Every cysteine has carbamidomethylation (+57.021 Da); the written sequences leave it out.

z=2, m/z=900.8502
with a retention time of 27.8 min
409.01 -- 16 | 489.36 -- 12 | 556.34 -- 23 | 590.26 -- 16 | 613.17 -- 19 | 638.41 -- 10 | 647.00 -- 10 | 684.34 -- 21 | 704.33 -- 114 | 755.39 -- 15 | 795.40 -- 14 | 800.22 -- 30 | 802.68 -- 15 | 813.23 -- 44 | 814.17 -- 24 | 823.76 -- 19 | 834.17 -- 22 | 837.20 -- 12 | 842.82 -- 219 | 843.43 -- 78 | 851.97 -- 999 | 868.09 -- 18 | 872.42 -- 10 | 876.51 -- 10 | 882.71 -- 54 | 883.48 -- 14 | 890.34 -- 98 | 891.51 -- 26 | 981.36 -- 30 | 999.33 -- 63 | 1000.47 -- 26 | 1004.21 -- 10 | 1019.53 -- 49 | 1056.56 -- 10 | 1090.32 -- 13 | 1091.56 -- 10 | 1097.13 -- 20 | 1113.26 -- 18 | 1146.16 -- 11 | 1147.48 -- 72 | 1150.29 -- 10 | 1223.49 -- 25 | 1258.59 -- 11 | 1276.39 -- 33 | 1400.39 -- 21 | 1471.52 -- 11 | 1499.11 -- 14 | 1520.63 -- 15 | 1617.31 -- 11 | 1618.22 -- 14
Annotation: 704.33: y8+ | 890.34: y10+ +GE | 1019.53: y11+ +E | 1147.48: y13+ +GA | 1276.39: y14+ +E | 1097.13: b10+ | 556.34: b5-H3PO4+ | 613.17: b6-H3PO4+ | 684.34: b7-H3PO4+ | 813.23: b8-H3PO4+ | 999.33: b10-H3PO4+ | 1400.39: b15-H3PO4+ | 1471.52: b16-H3PO4+ | 851.97: prec-H3PO4++ | 814.17: b8-H3PO4+ M+1 | 891.51: y10+ M+1 | 1000.47: b10-H3PO4+ M+1
Interpretation: LS[+79.9663]DEEGAEGEGGTGEAGR (prob. 99%)
Backbone bonds with an ion: 5 of 17
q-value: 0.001
Protein: PNMA family member 6E (Pnma6e, A0A140LIU8)
Location: 202-219
Organism: Mus musculus
Precursor neutral mass: 1799.686 Da

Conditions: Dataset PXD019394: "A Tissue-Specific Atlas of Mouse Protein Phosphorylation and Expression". Taxon: Mus musculus. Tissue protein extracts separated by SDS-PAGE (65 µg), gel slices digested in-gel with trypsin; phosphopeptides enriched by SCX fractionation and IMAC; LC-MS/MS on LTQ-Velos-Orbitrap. Digestion enzyme: trypsin. Peptides were fragmented with CID. MS2 resolution: low (0.5 m/z tolerance).